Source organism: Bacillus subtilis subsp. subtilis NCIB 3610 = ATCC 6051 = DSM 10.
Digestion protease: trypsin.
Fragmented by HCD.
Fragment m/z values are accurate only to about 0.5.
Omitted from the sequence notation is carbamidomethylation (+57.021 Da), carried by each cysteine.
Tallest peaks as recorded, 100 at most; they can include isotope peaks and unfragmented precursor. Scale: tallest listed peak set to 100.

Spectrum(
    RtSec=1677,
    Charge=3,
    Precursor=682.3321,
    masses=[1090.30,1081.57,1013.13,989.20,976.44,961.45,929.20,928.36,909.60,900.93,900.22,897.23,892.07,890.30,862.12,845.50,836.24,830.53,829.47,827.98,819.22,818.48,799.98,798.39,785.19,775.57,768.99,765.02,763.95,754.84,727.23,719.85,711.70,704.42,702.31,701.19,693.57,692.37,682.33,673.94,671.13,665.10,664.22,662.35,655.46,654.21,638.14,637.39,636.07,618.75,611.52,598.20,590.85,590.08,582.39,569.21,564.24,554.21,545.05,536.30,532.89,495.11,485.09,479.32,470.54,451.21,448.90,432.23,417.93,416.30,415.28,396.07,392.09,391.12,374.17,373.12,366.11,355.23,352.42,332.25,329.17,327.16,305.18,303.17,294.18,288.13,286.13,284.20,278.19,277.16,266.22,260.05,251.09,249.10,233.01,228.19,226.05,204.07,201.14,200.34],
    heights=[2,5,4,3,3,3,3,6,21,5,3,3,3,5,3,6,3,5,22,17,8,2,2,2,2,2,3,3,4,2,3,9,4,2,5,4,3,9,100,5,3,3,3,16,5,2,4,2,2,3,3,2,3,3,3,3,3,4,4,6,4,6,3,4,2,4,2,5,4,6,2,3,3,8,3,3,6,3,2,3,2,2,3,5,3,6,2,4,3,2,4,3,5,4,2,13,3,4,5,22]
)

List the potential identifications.
NLYSEDSGNHVHFEIRK
Estimated probability: 99%
Competing matches: none found

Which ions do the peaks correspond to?
228.19 b2, 286.13 y2-NH3, 303.17 y2, 374.17 b3-NH3, 391.12 b3, 416.30 y3, 662.35 y11^2, 692.37 y5, 693.57 y5 iso1, 719.85 y12^2, 819.22 y14-H2O^2 or y14-NH3^2, 827.98 y14^2, 829.47 y6, 830.53 y6 iso1, 909.60 y15^2

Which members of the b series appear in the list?
b2 and b3.

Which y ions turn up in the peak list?
y2, y3, y5, y6, y11, y12, y14 and y15.

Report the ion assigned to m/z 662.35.
It is y11^2 at m/z 662.35: the last 11 residues (SGNHVHFEIRK), charge 2+.